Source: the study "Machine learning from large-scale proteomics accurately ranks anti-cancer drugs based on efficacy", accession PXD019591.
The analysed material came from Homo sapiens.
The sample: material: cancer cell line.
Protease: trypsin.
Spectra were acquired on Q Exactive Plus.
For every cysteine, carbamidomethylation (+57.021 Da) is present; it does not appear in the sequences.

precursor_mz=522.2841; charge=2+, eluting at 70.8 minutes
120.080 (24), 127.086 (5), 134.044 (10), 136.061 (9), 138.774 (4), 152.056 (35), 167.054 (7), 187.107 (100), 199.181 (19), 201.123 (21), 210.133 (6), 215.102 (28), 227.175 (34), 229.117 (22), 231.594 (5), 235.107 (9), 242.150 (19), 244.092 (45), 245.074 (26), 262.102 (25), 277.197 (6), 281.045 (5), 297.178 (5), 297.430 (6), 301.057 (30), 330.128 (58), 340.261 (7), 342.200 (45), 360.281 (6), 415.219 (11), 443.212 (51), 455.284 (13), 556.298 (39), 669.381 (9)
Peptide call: DVDIILLQD
Est. probability: 0.99
PTMs: none
Chemical formula: C46H78N10O17
Precursor error: -1.0 ppm
Share of listed intensity explained: 78%
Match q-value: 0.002
Protein: Costars family protein ABRACL (ABRACL, Q9P1F3)
Location: 73-81
Residues the ladder does not order: D1-V2
Annotated peaks: 134.044 (y1) | 187.107 (a2) | 199.181 (int. II-CO) | 201.123 (int. DI-CO) | 215.102 (b2) | 227.175 (int. II) | 229.117 (int. DI) | 242.150 (int. LQ) | 244.092 (y2-H2O) | 245.074 (y2-NH3) | 262.102 (y2) | 330.128 (b3) | 340.261 (int. IIL) | 342.200 (int. DII) | 415.219 (a4) | 443.212 (b4) | 455.284 (int. DIIL) | 556.298 (b5) | 669.381 (b6)